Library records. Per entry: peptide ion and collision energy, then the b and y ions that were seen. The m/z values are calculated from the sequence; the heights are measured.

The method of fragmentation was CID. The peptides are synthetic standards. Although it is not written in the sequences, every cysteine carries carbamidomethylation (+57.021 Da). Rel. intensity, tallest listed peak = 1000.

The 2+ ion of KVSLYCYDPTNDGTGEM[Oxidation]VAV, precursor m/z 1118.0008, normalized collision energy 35
428.29 / 60 b4 | 435.23 / 40 y4 | 564.27 / 10 y5 | 591.35 / 110 b5 | 621.29 / 30 y6 | 671.31 / 20 b11(2+) | 722.34 / 30 y7 | 728.82 / 20 b12(2+) |
751.38 / 80 b6 | 757.34 / 20 b13(2+) | 779.36 / 130 y8 | 836.37 / 20 b15(2+) | 894.39 / 80 y9 | 900.89 / 30 b16(2+) | 914.44 / 320 b7 | 974.41 / 290 b17(2+) |
1008.43 / 80 y10 | 1023.94 / 670 b18(2+) | 1029.47 / 1000 b8 | 1059.46 / 890 b19(2+) | 1109.48 / 60 y11 | 1126.52 / 10 b9 | 1206.53 / 620 y12 | 1227.57 / 80 b10 |
1321.56 / 140 y13 | 1341.61 / 140 b11 | 1456.64 / 200 b12 | 1484.62 / 60 y14 | 1513.66 / 30 b13 | 1614.71 / 110 b14 | 1644.65 / 90 y15 | 1671.73 / 20 b15 |
1800.77 / 70 b16 | 1807.71 / 30 y16 | 1920.80 / 20 y17

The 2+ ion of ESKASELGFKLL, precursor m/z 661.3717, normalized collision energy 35
245.19 / 120 y2 | 345.18 / 20 b3 | 373.28 / 180 y3 | 401.70 / 20 b8(2+) | 416.21 / 60 b4 | 475.23 / 10 b9(2+) | 489.29 / 10 y9(2+) | 503.25 / 40 b5 |
520.35 / 60 y4 | 539.28 / 100 b10(2+) | 553.33 / 230 y10(2+) | 577.37 / 630 y5 | 595.82 / 1000 b11(2+) | 596.85 / 570 y11(2+) | 632.29 / 60 b6 | 690.45 / 180 y6 |
745.37 / 70 b7 | 802.39 / 50 b8 | 819.50 / 80 y7 | 906.53 / 240 y8 | 949.46 / 240 b9 | 977.57 / 240 y9 | 1077.56 / 260 b10 | 1105.66 / 30 y10 |
1190.64 / 20 b11

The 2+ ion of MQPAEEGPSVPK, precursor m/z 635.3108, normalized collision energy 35
244.17 / 50 y2 | 260.11 / 210 b2 | 505.76 / 530 y10(2+) | 527.32 / 20 y5 | 557.24 / 20 b5 | 569.79 / 20 y11(2+) | 584.34 / 40 y6 | 686.28 / 20 b6 |
713.38 / 40 y7 | 743.30 / 10 b7 | 842.43 / 30 y8 | 913.46 / 10 y9 | 1010.52 / 1000 y10 | 1026.46 / 110 b10

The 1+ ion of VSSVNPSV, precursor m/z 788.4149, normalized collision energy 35
274.14 / 10 b3 | 302.17 / 360 y3 | 373.21 / 30 b4 | 416.21 / 530 y4 | 487.25 / 1000 b5 | 515.28 / 40 y5 | 584.30 / 160 b6 | 602.31 / 160 y6 |
671.34 / 270 b7 | 689.35 / 100 y7

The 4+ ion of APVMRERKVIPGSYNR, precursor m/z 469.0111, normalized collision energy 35
169.10 / 20 b2 | 175.12 / 20 y1 | 226.62 / 40 y3(2+) | 270.13 / 50 y4(2+) | 289.16 / 160 y2 | 347.17 / 1000 y6(2+) | 356.54 / 10 b9(3+) | 394.24 / 300 b10(3+) |
397.23 / 20 y10(3+) | 403.71 / 150 y7(2+) | 420.73 / 20 b7(2+) | 426.59 / 350 b11(3+) | 445.60 / 230 b12(3+) | 452.23 / 230 y3 | 453.25 / 50 y8(2+) | 484.78 / 20 b8(2+) |
517.29 / 10 y9(2+) | 528.96 / 150 b14(3+) | 534.31 / 120 b9(2+) | 535.96 / 30 y13(3+) | 539.26 / 250 y4 | 566.98 / 30 b15(3+) | 568.98 / 110 y14(3+) | 595.34 / 180 y10(2+) |
596.28 / 490 y5 | 601.33 / 150 y15(3+) | 639.38 / 10 b11(2+) | 667.89 / 250 b12(2+) | 684.35 / 10 b6 | 693.33 / 180 y6 | 711.41 / 100 b13(2+)

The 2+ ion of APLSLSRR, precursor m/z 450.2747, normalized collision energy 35
169.10 / 220 b2 | 175.12 / 560 y1 | 266.17 / 20 y4(2+) | 282.18 / 100 b3 | 309.69 / 210 y5(2+) | 331.22 / 50 y2 | 363.22 / 10 b7(2+) | 366.23 / 240 y6(2+) |
369.21 / 90 b4 | 414.76 / 1000 y7(2+) | 418.25 / 250 y3 | 482.30 / 40 b5 | 531.34 / 150 y4 | 569.33 / 20 b6 | 618.37 / 380 y5 | 725.43 / 670 b7 |
731.45 / 140 y6

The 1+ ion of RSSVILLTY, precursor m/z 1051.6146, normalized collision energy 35
331.17 / 41 b3 | 396.21 / 41 y3 | 430.24 / 133 b4 | 509.30 / 82 y4 | 543.32 / 224 b5 | 622.38 / 71 y5 | 656.41 / 377 b6 | 721.45 / 10 y6 |
769.49 / 571 b7 | 808.48 / 61 y7 | 870.54 / 1000 b8

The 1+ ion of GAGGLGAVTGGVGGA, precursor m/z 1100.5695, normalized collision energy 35
356.19 / 14 b5 | 417.21 / 14 y6 | 484.25 / 28 b7 | 518.26 / 208 y7 | 583.32 / 125 b8 | 617.33 / 153 y8 | 684.37 / 181 b9 | 688.36 / 42 y9 |
741.39 / 125 b10 | 745.38 / 153 y10 | 798.41 / 181 b11 | 858.47 / 69 y11 | 897.48 / 1000 b12 | 915.49 / 83 y12 | 954.50 / 333 b13 | 972.51 / 361 y13 |
1011.52 / 431 b14

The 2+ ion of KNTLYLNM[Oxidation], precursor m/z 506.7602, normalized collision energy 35
166.05 / 114 y1 | 243.15 / 57 b2 | 280.10 / 543 y2 | 344.19 / 114 b3 | 393.18 / 714 y3 | 457.28 / 886 b4 | 556.24 / 771 y4 | 620.34 / 1000 b5 |
669.33 / 114 y5 | 733.42 / 1000 b6 | 770.38 / 57 y6 | 847.47 / 343 b7

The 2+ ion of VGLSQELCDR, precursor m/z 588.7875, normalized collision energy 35
175.12 / 60 y1 | 270.18 / 140 b3 | 290.15 / 140 y2 | 357.21 / 60 b4 | 410.68 / 50 y6(2+) | 450.18 / 810 y3 | 454.20 / 100 y7(2+) | 485.27 / 120 b5 |
510.74 / 420 y8(2+) | 539.25 / 170 y9(2+) | 563.26 / 610 y4 | 614.31 / 120 b6 | 692.30 / 780 y5 | 727.40 / 190 b7 | 820.36 / 560 y6 | 887.43 / 80 b8 |
907.39 / 1000 y7 | 1002.46 / 120 b9 | 1020.48 / 70 y8 | 1077.50 / 130 y9

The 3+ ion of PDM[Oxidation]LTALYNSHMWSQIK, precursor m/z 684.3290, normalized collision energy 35
213.09 / 70 b2 | 260.20 / 35 y2 | 360.12 / 244 b3 | 388.26 / 23 y3 | 465.24 / 105 y7(2+) | 473.21 / 151 b4 | 475.29 / 151 y4 | 508.75 / 105 y8(2+) |
565.77 / 163 y9(2+) | 574.25 / 58 b5 | 630.29 / 174 b11(2+) | 645.29 / 128 b6 | 647.31 / 256 y10(2+) | 661.37 / 360 y5 | 695.81 / 58 b12(2+) | 703.85 / 233 y11(2+) |
739.37 / 512 y12(2+) | 758.38 / 163 b7 | 788.85 / 47 b13(2+) | 789.89 / 1000 y13(2+) | 792.41 / 372 y6 | 832.37 / 58 b14(2+) | 846.43 / 604 y14(2+) | 896.40 / 174 b15(2+) |
919.95 / 686 y15(2+) | 921.44 / 267 b8 | 929.47 / 128 y7 | 952.94 / 93 b16(2+) | 977.46 / 500 y16(2+) | 1016.50 / 81 y8 | 1035.48 / 23 b9 | 1122.51 / 35 b10 |
1130.54 / 58 y9 | 1293.60 / 47 y10

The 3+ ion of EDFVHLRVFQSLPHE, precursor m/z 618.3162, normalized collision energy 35
245.08 / 358 b2 | 285.12 / 123 y2 | 314.64 / 86 b5(2+) | 355.68 / 25 y6(2+) | 371.18 / 25 b6(2+) | 382.17 / 494 y3 | 392.15 / 259 b3 | 429.21 / 62 y7(2+) |
449.23 / 173 b7(2+) | 478.75 / 62 y8(2+) | 491.21 / 99 b4 | 495.26 / 74 y4 | 498.77 / 148 b8(2+) | 556.80 / 630 y9(2+) | 572.30 / 173 b9(2+) | 582.29 / 346 y5 |
628.27 / 86 b5 | 636.33 / 148 b10(2+) | 679.85 / 296 b11(2+) | 681.87 / 1000 y11(2+) | 710.35 / 161 y6 | 731.40 / 815 y12(2+) | 736.39 / 383 b12(2+) | 741.36 / 185 b6 |
784.91 / 99 b13(2+) | 804.94 / 679 y13(2+) | 853.44 / 432 b14(2+) | 857.42 / 161 y7 | 862.45 / 99 y14(2+) | 897.46 / 25 b7 | 956.48 / 86 y8 | 996.53 / 25 b8 |
1143.59 / 12 b9

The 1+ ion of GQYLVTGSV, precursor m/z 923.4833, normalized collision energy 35
349.15 / 70 b3 | 363.19 / 20 y4 | 462.26 / 230 y5 | 561.30 / 710 b5 | 575.34 / 80 y6 | 662.35 / 420 b6 | 719.37 / 370 b7 | 738.40 / 120 y7 |
806.40 / 1000 b8